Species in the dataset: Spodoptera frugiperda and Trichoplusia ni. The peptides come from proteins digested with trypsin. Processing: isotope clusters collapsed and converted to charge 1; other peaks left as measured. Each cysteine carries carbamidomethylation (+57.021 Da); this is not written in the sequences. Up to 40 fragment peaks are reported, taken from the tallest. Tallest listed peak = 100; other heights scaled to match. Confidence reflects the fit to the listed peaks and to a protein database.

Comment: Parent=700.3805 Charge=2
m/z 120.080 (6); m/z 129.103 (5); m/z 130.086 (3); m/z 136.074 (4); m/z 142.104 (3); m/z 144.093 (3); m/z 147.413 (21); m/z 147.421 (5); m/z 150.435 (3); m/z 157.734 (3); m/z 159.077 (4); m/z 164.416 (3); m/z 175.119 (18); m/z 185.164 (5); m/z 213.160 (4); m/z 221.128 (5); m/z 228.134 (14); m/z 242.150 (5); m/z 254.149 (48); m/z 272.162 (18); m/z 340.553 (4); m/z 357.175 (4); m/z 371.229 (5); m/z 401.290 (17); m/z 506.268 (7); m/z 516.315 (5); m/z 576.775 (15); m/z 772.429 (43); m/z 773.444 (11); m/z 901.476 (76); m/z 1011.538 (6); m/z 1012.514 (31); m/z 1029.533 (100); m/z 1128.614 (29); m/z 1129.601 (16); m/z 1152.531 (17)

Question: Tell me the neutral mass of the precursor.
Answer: The calculation (m/z − 1.00728) × 2 returns 1398.746 Da.

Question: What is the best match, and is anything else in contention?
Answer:
1. ASIVQEANADLLR, probability 99%

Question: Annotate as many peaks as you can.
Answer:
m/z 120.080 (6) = unknown; m/z 129.103 (5) = unknown; m/z 130.086 (3) = unknown; m/z 136.074 (4) = unknown; m/z 142.104 (3) = unknown; m/z 144.093 (3) = unknown; m/z 147.413 (21) = unknown; m/z 147.421 (5) = unknown; m/z 150.435 (3) = unknown; m/z 157.734 (3) = unknown; m/z 159.077 (4) = b(2); m/z 164.416 (3) = unknown; m/z 175.119 (18) = y(1); m/z 185.164 (5) = internal IV-CO; m/z 213.160 (4) = internal IV; m/z 221.128 (5) = unknown; m/z 228.134 (14) = internal VQ; m/z 242.150 (5) = unknown; m/z 254.149 (48) = b(3)-H2O; m/z 272.162 (18) = b(3); m/z 340.553 (4) = unknown; m/z 357.175 (4) = internal VQE; m/z 371.229 (5) = b(4); m/z 401.290 (17) = y(3); m/z 506.268 (7) = y(9)-H2O++; m/z 516.315 (5) = y(4); m/z 576.775 (15) = unknown; m/z 772.429 (43) = y(7); m/z 773.444 (11) = unknown; m/z 901.476 (76) = y(8); m/z 1011.538 (6) = unknown; m/z 1012.514 (31) = y(9)-NH3; m/z 1029.533 (100) = y(9); m/z 1128.614 (29) = unknown; m/z 1129.601 (16) = unknown; m/z 1152.531 (17) = unknown

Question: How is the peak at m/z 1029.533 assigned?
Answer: What appears at m/z 1029.533 is y(9), namely the last 9 residues (QEANADLLR), charge 1+.

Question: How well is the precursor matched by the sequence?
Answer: Using the theoretical m/z of 700.3806, one obtains an error of -0.2 ppm.

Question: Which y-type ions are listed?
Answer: y1, y3, y4, y7, y8 and y9.

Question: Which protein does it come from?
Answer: Myosin-11 (LOC118278200, A0A9R0ERF0, Spodoptera frugiperda), residues 564 to 576 (shared; other genes: 2).